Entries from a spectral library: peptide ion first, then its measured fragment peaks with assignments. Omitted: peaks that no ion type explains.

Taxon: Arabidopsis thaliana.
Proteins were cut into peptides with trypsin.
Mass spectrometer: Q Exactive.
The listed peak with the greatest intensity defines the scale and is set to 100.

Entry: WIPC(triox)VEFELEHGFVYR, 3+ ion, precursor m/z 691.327
437.251 11 y3
510.771 12 y8^2
566.289 12 y9-H2O^2
575.292 21 y9^2
584.322 7 y4
624.236 11 internal PC(triox)VEF
641.345 52 y5
648.825 59 y10^2
704.345 48 y11-H2O^2
713.350 98 y11^2
762.884 79 y12^2
778.403 75 y6
838.382 11 y13^2
886.905 21 y14^2
907.447 71 y7
943.439 5 y15^2
1020.531 87 y8
1131.553 11 y9-H2O
1149.576 100 y9
1296.642 89 y10
1425.695 35 y11
Match confidence: probable

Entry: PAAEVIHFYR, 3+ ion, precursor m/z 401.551
311.665 44 y4^2
468.251 17 b5
473.253 14 y7-H2O^2
517.774 29 y8^2
553.298 30 y9^2
605.286 5 y4-NH3
622.315 100 y4
735.401 57 y5
834.468 30 y6
963.509 24 y7
Match confidence: confident